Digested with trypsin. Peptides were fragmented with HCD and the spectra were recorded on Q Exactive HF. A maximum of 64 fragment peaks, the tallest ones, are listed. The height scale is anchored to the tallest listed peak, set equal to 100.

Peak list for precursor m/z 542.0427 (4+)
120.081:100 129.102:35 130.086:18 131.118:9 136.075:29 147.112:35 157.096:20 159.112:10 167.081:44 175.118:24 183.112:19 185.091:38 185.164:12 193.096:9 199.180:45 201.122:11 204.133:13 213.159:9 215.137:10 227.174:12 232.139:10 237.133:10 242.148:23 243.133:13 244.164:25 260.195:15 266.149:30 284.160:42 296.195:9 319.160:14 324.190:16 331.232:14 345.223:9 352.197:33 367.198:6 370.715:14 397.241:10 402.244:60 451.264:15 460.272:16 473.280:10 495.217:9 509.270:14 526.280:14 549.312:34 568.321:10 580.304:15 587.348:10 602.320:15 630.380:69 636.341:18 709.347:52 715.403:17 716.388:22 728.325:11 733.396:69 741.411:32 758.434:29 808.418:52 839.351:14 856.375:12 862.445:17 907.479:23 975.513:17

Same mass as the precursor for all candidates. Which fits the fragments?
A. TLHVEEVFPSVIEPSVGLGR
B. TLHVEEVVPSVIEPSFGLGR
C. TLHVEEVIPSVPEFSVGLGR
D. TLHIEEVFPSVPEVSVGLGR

Answer: B
In terms of matched b and y ions, the counts are 11 for A, 17 for B, 11 for C and 7 for D.

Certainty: 99%
Interpreted peaks: 120.081 Imm-F, 733.396 y7, 402.244 y4, 808.418 b7, 709.347 b6, 284.160 int(VPS), 549.312 y5, 352.197 b3, 266.149 int(VPS-H2O), 175.118 y1, 907.479 b8, 636.341 y6, 862.445 y8, 975.513 y9, 451.264 b4, 580.304 b5, 526.280 int(PSVIE), 215.137 b2, 397.241 int(PSVI), 232.139 y2, 296.195 int(VVP), 345.223 y3, 495.217 int(HVEE), 367.198 y7 2+